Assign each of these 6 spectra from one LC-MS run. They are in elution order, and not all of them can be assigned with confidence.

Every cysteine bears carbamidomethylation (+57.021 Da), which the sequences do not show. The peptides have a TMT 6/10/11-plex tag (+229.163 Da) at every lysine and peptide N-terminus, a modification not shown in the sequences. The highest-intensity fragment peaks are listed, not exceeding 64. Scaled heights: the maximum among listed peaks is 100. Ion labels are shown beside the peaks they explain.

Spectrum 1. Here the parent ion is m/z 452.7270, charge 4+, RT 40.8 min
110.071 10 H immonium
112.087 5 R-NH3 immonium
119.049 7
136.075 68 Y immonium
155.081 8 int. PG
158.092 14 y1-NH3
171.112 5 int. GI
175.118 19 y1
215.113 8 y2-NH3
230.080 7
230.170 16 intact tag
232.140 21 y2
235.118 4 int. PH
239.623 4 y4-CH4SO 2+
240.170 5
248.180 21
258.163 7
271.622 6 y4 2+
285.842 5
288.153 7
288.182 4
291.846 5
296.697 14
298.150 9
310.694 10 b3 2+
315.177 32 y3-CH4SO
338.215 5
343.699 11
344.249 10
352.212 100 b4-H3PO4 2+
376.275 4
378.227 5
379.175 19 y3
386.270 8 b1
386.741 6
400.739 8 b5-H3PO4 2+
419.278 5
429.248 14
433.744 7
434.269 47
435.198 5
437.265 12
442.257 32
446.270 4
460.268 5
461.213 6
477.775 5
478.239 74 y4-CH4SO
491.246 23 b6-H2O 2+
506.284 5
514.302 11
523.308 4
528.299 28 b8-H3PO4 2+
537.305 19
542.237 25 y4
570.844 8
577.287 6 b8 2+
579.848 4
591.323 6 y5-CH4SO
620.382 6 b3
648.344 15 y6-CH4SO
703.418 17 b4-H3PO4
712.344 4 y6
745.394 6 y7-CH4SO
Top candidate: RPHT[Phospho]PTPGIYM[Oxidation]GR
Est. probability: 99%

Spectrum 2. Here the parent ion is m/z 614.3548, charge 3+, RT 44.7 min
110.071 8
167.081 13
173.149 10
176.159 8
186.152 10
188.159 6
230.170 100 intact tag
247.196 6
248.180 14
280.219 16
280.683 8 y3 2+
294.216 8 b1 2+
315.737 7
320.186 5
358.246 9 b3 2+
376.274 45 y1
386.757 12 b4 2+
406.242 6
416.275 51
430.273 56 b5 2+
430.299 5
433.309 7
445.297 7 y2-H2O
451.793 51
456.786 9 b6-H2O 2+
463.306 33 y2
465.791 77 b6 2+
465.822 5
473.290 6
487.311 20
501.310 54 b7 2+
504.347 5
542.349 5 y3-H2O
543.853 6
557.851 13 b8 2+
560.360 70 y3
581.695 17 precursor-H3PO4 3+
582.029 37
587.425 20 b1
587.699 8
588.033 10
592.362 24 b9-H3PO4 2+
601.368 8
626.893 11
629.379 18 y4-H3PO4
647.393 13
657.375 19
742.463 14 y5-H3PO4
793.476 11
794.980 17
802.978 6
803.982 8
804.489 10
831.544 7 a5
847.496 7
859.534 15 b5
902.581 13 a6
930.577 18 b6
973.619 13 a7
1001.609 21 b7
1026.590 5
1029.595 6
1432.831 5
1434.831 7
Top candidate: KAGGSAALS[Phospho]PSK
Est. probability: 99%

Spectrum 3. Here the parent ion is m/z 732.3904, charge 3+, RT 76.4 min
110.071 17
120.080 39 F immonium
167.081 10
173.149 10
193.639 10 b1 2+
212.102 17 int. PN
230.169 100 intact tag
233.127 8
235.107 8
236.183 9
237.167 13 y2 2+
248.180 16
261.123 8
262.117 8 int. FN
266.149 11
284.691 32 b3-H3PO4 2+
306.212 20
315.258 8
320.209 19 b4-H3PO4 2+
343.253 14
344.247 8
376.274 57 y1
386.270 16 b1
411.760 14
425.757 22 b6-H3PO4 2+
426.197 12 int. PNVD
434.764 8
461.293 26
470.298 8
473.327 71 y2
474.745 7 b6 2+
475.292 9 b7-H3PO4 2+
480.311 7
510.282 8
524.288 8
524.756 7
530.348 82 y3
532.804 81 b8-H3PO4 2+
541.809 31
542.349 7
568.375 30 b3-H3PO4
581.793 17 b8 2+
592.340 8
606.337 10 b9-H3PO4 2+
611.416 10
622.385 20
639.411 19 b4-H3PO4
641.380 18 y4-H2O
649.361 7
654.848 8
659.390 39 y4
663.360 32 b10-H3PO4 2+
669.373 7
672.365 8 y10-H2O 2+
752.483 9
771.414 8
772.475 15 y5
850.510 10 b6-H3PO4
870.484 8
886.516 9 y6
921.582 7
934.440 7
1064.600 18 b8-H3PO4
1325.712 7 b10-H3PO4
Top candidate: RIS[Phospho]APNVDFNLEGPK
Est. probability: 99%

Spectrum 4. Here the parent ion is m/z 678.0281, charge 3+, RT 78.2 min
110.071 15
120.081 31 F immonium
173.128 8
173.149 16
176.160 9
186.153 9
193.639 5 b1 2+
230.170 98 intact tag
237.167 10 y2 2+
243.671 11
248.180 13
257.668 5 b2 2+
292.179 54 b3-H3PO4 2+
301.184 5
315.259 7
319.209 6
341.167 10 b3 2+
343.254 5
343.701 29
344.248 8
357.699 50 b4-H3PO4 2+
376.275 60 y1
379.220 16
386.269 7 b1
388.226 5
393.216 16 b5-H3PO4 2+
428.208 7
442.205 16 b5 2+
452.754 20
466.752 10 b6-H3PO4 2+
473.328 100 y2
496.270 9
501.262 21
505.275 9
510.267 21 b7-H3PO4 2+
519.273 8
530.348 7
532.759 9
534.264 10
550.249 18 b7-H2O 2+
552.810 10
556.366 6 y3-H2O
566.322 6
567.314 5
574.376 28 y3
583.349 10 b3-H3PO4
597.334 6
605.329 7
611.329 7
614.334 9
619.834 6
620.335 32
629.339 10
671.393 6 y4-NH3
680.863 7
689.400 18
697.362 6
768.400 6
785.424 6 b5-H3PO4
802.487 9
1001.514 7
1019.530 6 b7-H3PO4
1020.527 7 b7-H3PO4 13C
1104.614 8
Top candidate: RQS[Phospho]MAFSILNTPK with an M+1 precursor
Est. probability: 65%

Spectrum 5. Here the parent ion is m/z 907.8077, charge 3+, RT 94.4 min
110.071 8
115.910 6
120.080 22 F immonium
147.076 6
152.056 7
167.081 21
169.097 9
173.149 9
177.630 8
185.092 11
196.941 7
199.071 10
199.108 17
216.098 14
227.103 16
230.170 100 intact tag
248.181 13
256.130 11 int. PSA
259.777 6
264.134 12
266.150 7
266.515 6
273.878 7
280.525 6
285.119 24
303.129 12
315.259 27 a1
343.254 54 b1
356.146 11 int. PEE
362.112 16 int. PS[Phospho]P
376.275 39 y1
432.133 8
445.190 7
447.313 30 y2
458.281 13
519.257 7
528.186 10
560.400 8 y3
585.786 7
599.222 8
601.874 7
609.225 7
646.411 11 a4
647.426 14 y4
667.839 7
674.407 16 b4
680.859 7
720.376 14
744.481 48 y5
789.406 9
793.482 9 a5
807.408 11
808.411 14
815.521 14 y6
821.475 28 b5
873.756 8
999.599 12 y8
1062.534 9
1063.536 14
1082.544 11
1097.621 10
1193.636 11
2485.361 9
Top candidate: IPSFFPS[Phospho]PEEPPSPSAPSIAK with an M+1 precursor
Est. probability: 65%
Other candidates: IPSFFPSPEEPPS[Phospho]PSAPSIAK with an M+1 precursor, 30%
Localization is not certain.

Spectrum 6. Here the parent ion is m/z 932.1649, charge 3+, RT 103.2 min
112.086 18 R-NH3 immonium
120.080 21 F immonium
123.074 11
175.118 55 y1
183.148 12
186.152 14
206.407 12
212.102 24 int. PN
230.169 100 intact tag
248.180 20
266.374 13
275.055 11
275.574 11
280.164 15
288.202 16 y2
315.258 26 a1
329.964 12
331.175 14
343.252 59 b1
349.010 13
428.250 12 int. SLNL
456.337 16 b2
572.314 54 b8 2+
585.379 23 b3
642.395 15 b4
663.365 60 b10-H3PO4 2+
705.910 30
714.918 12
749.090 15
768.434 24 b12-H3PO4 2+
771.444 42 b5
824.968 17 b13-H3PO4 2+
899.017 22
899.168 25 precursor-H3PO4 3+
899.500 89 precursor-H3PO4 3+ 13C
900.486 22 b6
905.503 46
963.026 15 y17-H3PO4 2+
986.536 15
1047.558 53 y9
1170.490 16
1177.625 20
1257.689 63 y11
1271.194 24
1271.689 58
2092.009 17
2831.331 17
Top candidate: LLEGEESRIS[Phospho]LPLPNFSSLNLR with an M+1 precursor
Est. probability: 95%

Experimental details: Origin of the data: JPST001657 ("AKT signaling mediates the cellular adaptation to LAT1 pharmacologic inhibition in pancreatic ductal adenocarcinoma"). Species sampled: Homo sapiens. For digestion, trypsin was used. The peptides were measured on Q Exactive.